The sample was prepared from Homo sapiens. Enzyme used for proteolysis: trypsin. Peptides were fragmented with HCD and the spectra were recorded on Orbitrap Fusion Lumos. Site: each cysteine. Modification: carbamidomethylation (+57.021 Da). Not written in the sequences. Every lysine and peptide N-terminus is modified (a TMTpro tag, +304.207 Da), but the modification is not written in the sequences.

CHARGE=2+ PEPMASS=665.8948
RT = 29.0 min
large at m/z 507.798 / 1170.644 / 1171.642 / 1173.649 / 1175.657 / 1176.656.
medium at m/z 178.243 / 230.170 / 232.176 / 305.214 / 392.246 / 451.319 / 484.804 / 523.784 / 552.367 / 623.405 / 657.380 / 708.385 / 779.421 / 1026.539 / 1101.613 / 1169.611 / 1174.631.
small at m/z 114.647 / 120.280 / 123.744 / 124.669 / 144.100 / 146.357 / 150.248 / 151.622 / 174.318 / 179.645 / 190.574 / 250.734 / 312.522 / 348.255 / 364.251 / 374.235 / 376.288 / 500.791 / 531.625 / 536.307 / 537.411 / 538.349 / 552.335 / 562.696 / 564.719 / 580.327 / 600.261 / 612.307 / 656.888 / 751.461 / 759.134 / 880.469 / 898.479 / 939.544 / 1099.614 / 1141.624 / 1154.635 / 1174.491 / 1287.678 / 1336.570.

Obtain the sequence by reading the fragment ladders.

With m/z 665.8948 and charge 2+, the precursor has a neutral mass of 1329.775 Da.

y ions, from the C-terminus, starting at water plus a proton (19.018):
y1 451.319: +432.301 = K(+304.21)
y2 552.367: +101.048 = T
y3 623.405: +71.038 = A
y4 751.461: +128.056 = Q
y6 939.544: +188.083 = tentatively S + T, order unknown
Step from the last y ion to MH+: 391.24 = S with the terminal +304.21

Starting from a proton (1.007), the b series reads from the N-terminus:
b1 392.246: +391.239 = S with the terminal +304.21
b3 580.327: +188.081 = tentatively G + M, or S + T, order unknown
b4 708.385: +128.058 = Q
b5 779.421: +71.036 = A
b6 880.469: +101.048 = T
Remainder from the last b ion to MH+ minus water: 432.30 = K(+304.21)

Sequence with mass gaps: S[188.081 Da]QATK.

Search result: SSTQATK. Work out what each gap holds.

The gap of 188.081 is ST, calculated 188.080.
Whole peptide: calculated 1329.775 Da, measured 1329.775.

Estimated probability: 95%
What each peak is: 305.214: whole tag, 364.251: a1, 392.246: b1, 451.319: y1, 552.335: a3, 552.367: y2, 580.327: b3, 623.405: y3, 656.888: prec-H2O++, 657.380: prec-NH3++, 708.385: b4, 751.461: y4, 779.421: b5, 880.469: b6, 939.544: y6